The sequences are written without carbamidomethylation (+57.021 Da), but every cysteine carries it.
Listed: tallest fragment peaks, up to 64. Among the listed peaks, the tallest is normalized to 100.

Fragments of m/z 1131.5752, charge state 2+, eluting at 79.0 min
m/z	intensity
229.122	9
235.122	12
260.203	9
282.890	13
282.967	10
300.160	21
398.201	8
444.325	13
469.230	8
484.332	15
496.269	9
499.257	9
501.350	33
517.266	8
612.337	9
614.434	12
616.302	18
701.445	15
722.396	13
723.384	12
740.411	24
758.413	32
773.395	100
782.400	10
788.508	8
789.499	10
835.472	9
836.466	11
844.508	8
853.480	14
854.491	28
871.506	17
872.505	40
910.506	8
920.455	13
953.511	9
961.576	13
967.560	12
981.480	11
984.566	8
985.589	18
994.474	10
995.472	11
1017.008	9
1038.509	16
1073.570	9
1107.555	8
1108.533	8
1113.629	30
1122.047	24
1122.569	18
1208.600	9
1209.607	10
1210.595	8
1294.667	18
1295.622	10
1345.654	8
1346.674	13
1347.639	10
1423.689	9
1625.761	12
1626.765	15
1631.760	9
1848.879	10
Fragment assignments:
496.269,y4
740.411,y6
853.480,y7
910.506,y8
1423.689,y13
1038.509,y19++
722.396,y6-H2O
723.384,y6-NH3
835.472,y7-H2O
836.466,y7-NH3
981.480,y18-NH3++
1848.879,b18-NH3
1122.569,parent-H2O++
Sequence: SVPHYAAIEPDGN(deam)GLMIVSYK
Assignment confidence: 50%
Close rivals: something else [50%]
Measured neutral mass: 2261.136 Da

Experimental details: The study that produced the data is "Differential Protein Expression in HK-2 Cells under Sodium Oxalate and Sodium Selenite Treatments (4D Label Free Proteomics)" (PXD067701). Taxon: Homo sapiens. Sample details: strain: HK-2; material: cells; treatment: sodium oxalate. Proteins were subjected to digestion with trypsin. Instrument: Q Exactive (fragmentation by HCD).